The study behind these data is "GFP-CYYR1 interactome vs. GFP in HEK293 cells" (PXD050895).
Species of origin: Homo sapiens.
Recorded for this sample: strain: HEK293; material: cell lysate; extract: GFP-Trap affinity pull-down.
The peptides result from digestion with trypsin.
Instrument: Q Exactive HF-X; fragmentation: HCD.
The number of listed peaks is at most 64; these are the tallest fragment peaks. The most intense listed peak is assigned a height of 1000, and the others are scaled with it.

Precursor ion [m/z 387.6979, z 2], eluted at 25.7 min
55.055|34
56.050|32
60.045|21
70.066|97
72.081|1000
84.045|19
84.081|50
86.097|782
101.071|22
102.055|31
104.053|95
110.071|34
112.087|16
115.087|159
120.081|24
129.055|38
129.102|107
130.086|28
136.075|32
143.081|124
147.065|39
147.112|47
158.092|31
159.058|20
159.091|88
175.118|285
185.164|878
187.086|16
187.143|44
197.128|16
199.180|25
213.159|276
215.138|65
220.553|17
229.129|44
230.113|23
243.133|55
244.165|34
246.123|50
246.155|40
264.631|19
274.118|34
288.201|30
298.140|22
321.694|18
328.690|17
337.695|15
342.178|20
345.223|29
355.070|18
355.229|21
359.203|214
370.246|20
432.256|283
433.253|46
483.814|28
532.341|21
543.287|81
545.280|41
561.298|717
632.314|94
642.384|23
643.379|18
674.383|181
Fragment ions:
  175.118 y1
  359.203 y3
  545.280 y4
  632.314 y5
  143.081 b2
  230.113 b3
  158.092 y1-NH3
  342.178 y3-NH3
  264.631 y4-NH3²⁺
  115.087 a2
  60.045 immonium S
  70.066 immonium P
  112.087 immonium R-NH3
  159.091 immonium W
Interpretation: AASWPSR (highly likely, 90%)
PTMs: none | Formula: C34H51N11O10 | Precursor mass error: -1.0 ppm | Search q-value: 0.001 | From protein: Copper-transporting ATPase 2 (ATP7B, P35670) | Organism: Homo sapiens | Neutral mass: 773.381 Da | Stretches of unproven order: P5-S6